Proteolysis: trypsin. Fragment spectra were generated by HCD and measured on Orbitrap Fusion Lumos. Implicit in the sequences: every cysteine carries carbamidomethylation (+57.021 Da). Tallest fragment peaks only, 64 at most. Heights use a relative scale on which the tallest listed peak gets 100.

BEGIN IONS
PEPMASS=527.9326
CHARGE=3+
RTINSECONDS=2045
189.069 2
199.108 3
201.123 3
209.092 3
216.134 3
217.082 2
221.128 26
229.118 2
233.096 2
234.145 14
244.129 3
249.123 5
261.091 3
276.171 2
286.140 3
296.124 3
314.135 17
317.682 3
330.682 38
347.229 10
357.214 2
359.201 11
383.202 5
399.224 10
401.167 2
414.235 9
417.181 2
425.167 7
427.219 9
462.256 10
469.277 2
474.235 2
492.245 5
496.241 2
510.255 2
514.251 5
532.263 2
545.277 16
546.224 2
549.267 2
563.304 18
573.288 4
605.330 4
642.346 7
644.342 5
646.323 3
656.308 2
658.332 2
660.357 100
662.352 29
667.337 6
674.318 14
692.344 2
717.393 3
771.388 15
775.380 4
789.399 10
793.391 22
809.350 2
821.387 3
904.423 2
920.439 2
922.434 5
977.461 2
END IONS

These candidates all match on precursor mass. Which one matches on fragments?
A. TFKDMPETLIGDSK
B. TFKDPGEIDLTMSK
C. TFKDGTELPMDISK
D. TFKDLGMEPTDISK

Result: D, TFKDLGMEPTDISK. Matched fragment ions of the b and y series: 5 for A, 5 for B, 7 for C and 16 for D.

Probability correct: 99%
Peak annotations:
| m/z | ion |
|---|---|
| 660.357 | y6 |
| 330.682 | y6(2+) |
| 662.352 | b6 |
| 221.128 | a2 |
| 793.391 | b7 |
| 563.304 | y5 |
| 314.135 | int PTD |
| 771.388 | y7-H2O |
| 234.145 | y2 |
| 462.256 | y4 |
| 347.229 | y3 |
| 789.399 | y7 |
| 427.219 | int PTDI |
| 414.235 | int KDLG |
| 642.346 | y6-H2O |
| 667.337 | y12(2+) |
| 514.251 | int PTDIS |
| 644.342 | b6-H2O |
| 249.123 | b2 |
| 922.434 | b8 |
| 492.245 | b4 |
| 775.380 | b7-H2O |
| 605.330 | b5 |
| 286.140 | int DLG |
| 261.091 | int ME |
| 199.108 | int PT |
| 296.124 | int PTD-H2O |
| 216.134 | y2-H2O |
| 201.123 | int IS |
| 244.129 | int KD |
| 658.332 | y12-H2O(2+) |
| 189.069 | int GM |
| 474.235 | b4-H2O |
| 417.181 | int DLGM |
| 920.439 | y8 |
| 977.461 | y9 |
| 233.096 | int ME-CO |
| 904.423 | b8-H2O |
| 276.171 | int FK |
| 229.118 | int DL |
| 217.082 | int TD |
| 357.214 | int KDL |